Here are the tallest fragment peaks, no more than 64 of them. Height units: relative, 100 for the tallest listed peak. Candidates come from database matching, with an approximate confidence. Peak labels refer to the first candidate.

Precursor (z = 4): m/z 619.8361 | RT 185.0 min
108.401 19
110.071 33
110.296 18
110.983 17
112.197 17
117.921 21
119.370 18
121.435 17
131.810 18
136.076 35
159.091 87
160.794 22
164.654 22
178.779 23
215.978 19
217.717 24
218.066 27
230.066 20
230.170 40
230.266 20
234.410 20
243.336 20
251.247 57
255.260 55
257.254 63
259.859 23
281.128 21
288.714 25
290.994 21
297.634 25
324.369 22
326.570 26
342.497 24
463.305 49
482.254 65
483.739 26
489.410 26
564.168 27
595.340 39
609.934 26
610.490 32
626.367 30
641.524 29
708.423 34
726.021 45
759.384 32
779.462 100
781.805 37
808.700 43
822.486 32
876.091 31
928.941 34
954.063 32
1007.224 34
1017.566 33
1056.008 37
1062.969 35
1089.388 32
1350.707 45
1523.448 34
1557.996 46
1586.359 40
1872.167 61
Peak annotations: immonium H at 110.071 | immonium Y at 136.076 | immonium W at 159.091 | whole tag at 230.170 | y2 at 463.305 | b2 at 482.254 | b3 at 595.340 | y3 at 626.367 | b4 at 708.423 | b5 at 779.462
First choice: [TMT6plex]-HDILAWLNDSIQTNYSK[TMT6plex]
Assignment confidence: fairly high
Calculated monoisotopic mass: 2475.3164 Da
Precursor error: -0.4 ppm
Bonds covered: 6 of 16
Protein's organism: Mytilus galloprovincialis
Residues the ladder does not order: H1-D2, W6-N14, S16-K17

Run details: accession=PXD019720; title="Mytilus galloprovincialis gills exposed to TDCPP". The biological material was derived from Mytilus galloprovincialis. Sample details: run type: fraction series; material: gills; mixed conditions: control, solvent control (acetone) and TDCPP 10 µg/L at 7 and 28 days; extract: high pH reversed-phase peptide fraction; fraction: fraction 7. The sample was digested using trypsin. For these measurements the instrument was LTQ Orbitrap Elite.